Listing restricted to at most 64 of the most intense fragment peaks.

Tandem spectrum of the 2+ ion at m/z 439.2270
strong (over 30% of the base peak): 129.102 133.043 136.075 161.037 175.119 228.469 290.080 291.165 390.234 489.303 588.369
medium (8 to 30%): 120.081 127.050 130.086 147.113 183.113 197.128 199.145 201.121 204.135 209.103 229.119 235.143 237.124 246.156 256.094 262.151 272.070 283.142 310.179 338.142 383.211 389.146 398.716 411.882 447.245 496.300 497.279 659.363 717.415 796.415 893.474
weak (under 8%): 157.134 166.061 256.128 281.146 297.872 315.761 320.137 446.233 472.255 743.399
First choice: GCEVVVSGK - very high
Modifications: none
Elemental formula: C36H64N10O13S
Calculated monoisotopic mass: 876.4375 Da
Backbone bonds with an ion: 7 of 8
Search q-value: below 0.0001
From protein: Small ribosomal subunit protein uS3 (RPS3, P23396)
Position in protein: 133-141
Order taken from the database: G1-C2
Peak assignments:
| m/z | ion |
|---|---|
| 147.11 | y1 |
| 204.14 | y2 |
| 291.17 | y3 |
| 390.23 | y4 |
| 489.30 | y5 |
| 588.37 | y6 |
| 717.42 | y7 |
| 161.04 | b2 |
| 290.08 | b3 |
| 389.15 | b4 |
| 129.10 | y1-H2O |
| 130.09 | y1-NH3 |
| 272.07 | b3-H2O |
| 133.04 | a2 |
| 199.15 | internal VV |
| 201.12 | internal EV-CO |
| 229.12 | internal EV |
Likely interfering peptide: GDKPVTYEEAHAPHYIAHR, 5+, precursor 439.02. Ions: y1 175.12, y4 496.30, y5 659.36, y6 796.42, y7 893.47

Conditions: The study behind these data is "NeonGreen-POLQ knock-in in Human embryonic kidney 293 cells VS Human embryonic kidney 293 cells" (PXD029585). The sample was obtained from Homo sapiens. The sample: strain: HEK-293T; material: nuclear extract; extract: mNeonGreen-Trap immunoprecipitation. The digest was prepared with trypsin. Instrument used: Orbitrap Exploris 480. Fragmentation used: HCD.